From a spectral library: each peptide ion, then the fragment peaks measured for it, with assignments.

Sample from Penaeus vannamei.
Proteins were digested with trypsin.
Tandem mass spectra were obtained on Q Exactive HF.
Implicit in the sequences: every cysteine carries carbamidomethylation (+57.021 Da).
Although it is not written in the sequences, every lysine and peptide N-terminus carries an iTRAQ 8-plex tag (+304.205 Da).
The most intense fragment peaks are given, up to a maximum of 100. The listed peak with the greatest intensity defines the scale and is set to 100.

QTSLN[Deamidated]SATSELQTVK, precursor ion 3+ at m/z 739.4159
> 101.071; 12 imm. Q
> 102.055; 7 imm. E
> 110.072; 24
> 136.076; 8
> 139.087; 7
> 141.093; 7
> 143.101; 13
> 143.110; 7
> 145.099; 21
> 145.110; 7
> 147.077; 4
> 147.110; 7
> 149.117; 6
> 156.077; 13
> 157.097; 10
> 158.081; 7
> 159.104; 5
> 161.110; 5
> 163.111; 9
> 171.077; 7 internal-TS-H2O
> 173.129; 4
> 175.121; 8
> 187.108; 6
> 189.087; 5 internal-TS
> 199.072; 9 internal-SE-H2O
> 201.182; 41
> 203.183; 10
> 205.191; 9
> 212.103; 10
> 215.102; 5
> 217.082; 11 internal-SE
> 219.192; 49
> 221.194; 9
> 223.201; 8
> 224.103; 4
> 240.096; 5
> 242.150; 10 internal-LQ
> 253.078; 6
> 256.092; 4
> 257.124; 6
> 300.119; 7
> 305.210; 18 intact tag
> 323.217; 9
> 325.185; 4
> 330.165; 4 internal-SEL
> 381.244; 8 y4-H2O++
> 404.274; 5
> 420.235; 14
> 433.269; 29 b1
> 450.313; 6
> 451.316; 100 y1
> 468.751; 6
> 495.262; 10
> 534.317; 12 b2
> 550.385; 36 y2
> 554.790; 6
> 560.362; 7
> 580.288; 4
> 580.362; 5
> 589.300; 9
> 600.346; 11
> 603.346; 6 b3-H2O
> 621.350; 15 b3
> 644.819; 5
> 645.317; 5
> 651.434; 45 y3
> 653.830; 6
> 672.029; 4
> 680.349; 6
> 693.440; 4
> 696.372; 4
> 706.197; 4
> 716.427; 8 b4-H2O
> 731.397; 5
> 734.438; 24 b4
> 736.385; 4
> 744.452; 6
> 761.475; 10 y4-H2O
> 762.468; 17 y4-NH3
> 779.496; 17 y4
> 780.483; 12
> 807.411; 7
> 849.463; 20 b5
> 892.580; 8 y5
> 918.479; 8 b6-H2O
> 935.477; 9
> 936.489; 20 b6
> 972.521; 4
> 989.520; 5 b7-H2O
> 1007.529; 18 b7
> 1064.539; 5
> 1090.564; 7 b8-H2O
> 1108.580; 10 b8
> 1174.603; 4
> 1177.596; 7 b9-H2O
> 1195.608; 4 b9
> 1221.639; 4
> 1306.641; 5 b10-H2O
> 1324.650; 22 b10
> 1437.745; 5 b11
Confidence in the match: 0.99

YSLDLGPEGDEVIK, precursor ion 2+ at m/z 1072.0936
> 104.053; 9
> 110.071; 27
> 126.055; 5
> 129.101; 5
> 129.939; 5
> 133.042; 5
> 136.076; 19 imm. Y
> 138.053; 5
> 139.087; 7
> 141.093; 17
> 143.100; 27
> 143.110; 17
> 145.099; 47
> 145.108; 9
> 147.110; 12
> 149.116; 10
> 156.077; 10
> 157.097; 9
> 158.080; 12
> 159.104; 10
> 160.088; 12
> 161.110; 10
> 163.097; 9
> 163.111; 20
> 175.119; 27
> 183.147; 6
> 188.109; 12
> 199.107; 9
> 201.182; 100
> 203.183; 22
> 205.190; 14
> 211.144; 5
> 219.191; 73
> 221.193; 13
> 223.200; 9
> 227.102; 19
> 233.131; 10
> 251.143; 5
> 253.079; 19
> 258.089; 8
> 259.092; 10
> 272.174; 5
> 284.123; 9 internal-GPE
> 301.397; 11
> 301.432; 8
> 304.226; 5
> 305.209; 27 intact tag
> 323.219; 7
> 337.116; 5
> 346.211; 7
> 362.228; 9
> 376.243; 11
> 388.135; 6
> 399.151; 12 internal-PEGD
> 418.291; 7
> 420.236; 7
> 434.247; 7
> 440.279; 25 a1
> 450.313; 7
> 451.315; 85 y1
> 458.223; 5
> 467.268; 5
> 468.273; 71 b1
> 519.185; 7
> 520.190; 9
> 527.310; 8 a2
> 537.294; 17 b2-H2O
> 555.303; 26 b2
> 564.399; 26 y2
> 606.338; 6
> 663.471; 9 y3
> 668.389; 15 b3
> 684.283; 6
> 698.308; 5
> 734.339; 5
> 749.884; 6
> 782.414; 7
> 783.417; 97 b4
> 791.462; 6
> 792.499; 9 y4
> 797.367; 6
> 868.496; 9 a5
> 896.495; 39 b5
> 907.507; 5
> 953.521; 38 b6
> 964.554; 10 y6
> 972.478; 6
> 1030.480; 9
> 1063.059; 9
> 1190.638; 7 y8
> 1236.651; 7 b9
> 1247.671; 16 y9
> 1248.659; 7
> 1351.654; 12 b10
> 1360.749; 13 y10
> 1480.679; 12 b11
> 1579.765; 9 b12
> 1692.840; 6 b13
> 1838.944; 14
Confidence in the match: 0.99

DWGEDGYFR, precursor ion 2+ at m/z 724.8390
> 102.055; 20 imm. E
> 110.071; 100
> 112.087; 10 imm. R-NH3
> 136.076; 54 imm. Y
> 139.086; 15
> 141.092; 34
> 143.100; 16
> 145.099; 24
> 145.110; 8
> 147.109; 55
> 149.116; 15
> 153.102; 9
> 155.117; 15
> 156.076; 12
> 157.096; 15
> 158.080; 14
> 158.092; 16 y1-NH3
> 159.103; 26
> 160.088; 24
> 161.110; 13
> 162.093; 8
> 163.097; 13
> 163.110; 16
> 175.119; 87 y1
> 183.113; 18
> 183.149; 16
> 187.071; 8
> 190.096; 12
> 197.128; 9
> 200.139; 85
> 201.106; 19
> 201.123; 12
> 201.182; 53
> 203.183; 82
> 205.190; 26
> 211.144; 8
> 219.192; 46
> 219.860; 14
> 221.194; 50
> 223.200; 15
> 228.134; 34
> 229.099; 22
> 251.147; 8
> 253.078; 17
> 274.687; 8
> 285.132; 9
> 304.159; 8
> 305.160; 18 y2-NH3
> 305.207; 30
> 307.186; 7
> 317.685; 8
> 322.186; 9 y2
> 322.231; 7
> 323.217; 34
> 343.159; 25
> 365.201; 10
> 376.242; 16
> 418.291; 27
> 420.232; 93 b1
> 434.251; 15
> 451.316; 43
> 483.253; 11
> 492.226; 13
> 500.280; 13
> 531.377; 10
> 542.272; 91 y4
> 548.367; 59
> 551.341; 8
> 562.308; 16
> 635.352; 10 a3
> 657.295; 13 y5
> 675.393; 15
> 681.309; 14
> 760.400; 26
> 761.397; 34
> 767.348; 11
> 796.416; 18
> 843.362; 16 y7
> 846.382; 18
> 861.441; 14
> 862.453; 20
> 863.442; 8
> 889.557; 10
> 907.405; 13 b5
> 964.423; 12 b6
> 976.443; 8
> 983.453; 9
> 991.488; 15
> 1029.442; 59 y8
> 1032.336; 9
> 1040.445; 15
> 1077.521; 22
> 1104.569; 13
> 1127.486; 8 b7
> 1144.460; 49
> 1190.618; 8
> 1219.600; 26
> 1242.480; 8
> 1284.546; 10
> 1302.552; 21
Confidence in the match: 0.99

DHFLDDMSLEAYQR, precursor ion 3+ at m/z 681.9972
> 101.071; 5 imm. Q
> 104.053; 15 imm. M
> 110.072; 24 imm. H
> 136.076; 12 imm. Y
> 139.087; 3
> 141.093; 6
> 143.101; 8
> 145.099; 11
> 145.110; 4
> 147.110; 4
> 155.082; 7
> 157.097; 24
> 158.080; 6
> 158.093; 4 y1-NH3
> 160.088; 3
> 163.098; 4
> 163.112; 5
> 173.128; 4
> 175.107; 9
> 175.122; 16 y1
> 183.077; 9
> 201.124; 4
> 201.182; 21
> 203.183; 5
> 219.193; 22
> 221.194; 6
> 228.134; 4
> 229.081; 6
> 229.118; 4
> 233.165; 4
> 238.029; 3
> 244.130; 8
> 253.079; 27
> 257.077; 49
> 265.153; 8
> 275.171; 8
> 279.150; 42 b2++
> 286.151; 5 y2-NH3
> 302.150; 4
> 305.209; 12
> 310.140; 5
> 316.172; 5
> 328.151; 17
> 334.228; 9
> 338.686; 7
> 352.683; 22 b3++
> 356.145; 100
> 357.143; 8
> 357.178; 14
> 408.096; 10
> 409.226; 5 b4++
> 412.252; 12
> 418.294; 8
> 420.234; 32 b1
> 425.177; 6
> 427.183; 57
> 434.254; 5
> 451.316; 31
> 452.326; 5
> 464.167; 7
> 466.238; 5 y3
> 466.740; 13 b5++
> 474.267; 6
> 482.179; 5
> 496.216; 4
> 508.158; 9
> 515.247; 5 b6-H2O++
> 522.355; 11
> 524.253; 40 b6++
> 529.297; 6 a2
> 537.278; 16 y4
> 557.293; 34 b2
> 560.298; 4
> 564.399; 4
> 605.309; 8
> 624.285; 9 b8-H2O++
> 651.304; 8
> 658.390; 9
> 666.322; 15 y5
> 669.423; 4
> 676.367; 4 a3
> 704.360; 6 b3
> 722.342; 17
> 726.445; 6
> 779.404; 10 y6
> 822.500; 6
> 823.497; 78
> 830.441; 13
> 853.384; 16
> 866.439; 20 y7
> 869.530; 4
> 936.583; 3
> 952.454; 4
> 961.474; 7
> 997.481; 9 y8
> 1047.505; 4 b6
> 1080.523; 4
> 1112.513; 7 y9
> 1227.533; 11 y10
> 1340.629; 6 y11
Confidence in the match: 0.99